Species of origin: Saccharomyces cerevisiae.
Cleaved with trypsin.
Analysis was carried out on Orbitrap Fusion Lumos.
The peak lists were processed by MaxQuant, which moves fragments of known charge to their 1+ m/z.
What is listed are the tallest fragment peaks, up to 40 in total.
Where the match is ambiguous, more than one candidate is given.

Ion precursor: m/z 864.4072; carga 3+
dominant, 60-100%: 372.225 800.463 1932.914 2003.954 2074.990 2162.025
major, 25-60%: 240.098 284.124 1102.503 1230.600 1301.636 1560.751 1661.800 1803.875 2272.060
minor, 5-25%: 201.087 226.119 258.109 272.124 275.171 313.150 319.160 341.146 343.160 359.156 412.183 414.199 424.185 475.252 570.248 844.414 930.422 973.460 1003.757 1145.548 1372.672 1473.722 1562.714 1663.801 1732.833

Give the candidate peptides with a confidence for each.
ATEQSAAEAATSTAAKEETENQPQK, 98%

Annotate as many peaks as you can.
internal AE	201.09
internal QP	226.12
internal EQ-H2O	240.10
internal EQ	258.11
internal AAE	272.12
y2	275.17
b3-H2O	284.12
internal TEQ-H2O	341.15
internal AAEA	343.16
internal TEQ	359.16
y3	372.23
b4-H2O	412.18
y7-NH3^2	414.20
b6-H2O	570.25
y7	844.41
b10	930.42
y8	973.46
y9	1102.50
y22^2	1145.55
y10	1230.60
y11	1301.64
y12	1372.67
y13	1473.72
y14	1560.75
y15	1661.80
y16	1732.83
y17	1803.88
y18	1932.91
y19	2003.95
y20	2074.99
y21	2162.03
y22-H2O	2272.06

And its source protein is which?
SET domain-containing protein 3 (SET3, P36124), residues 75 to 99.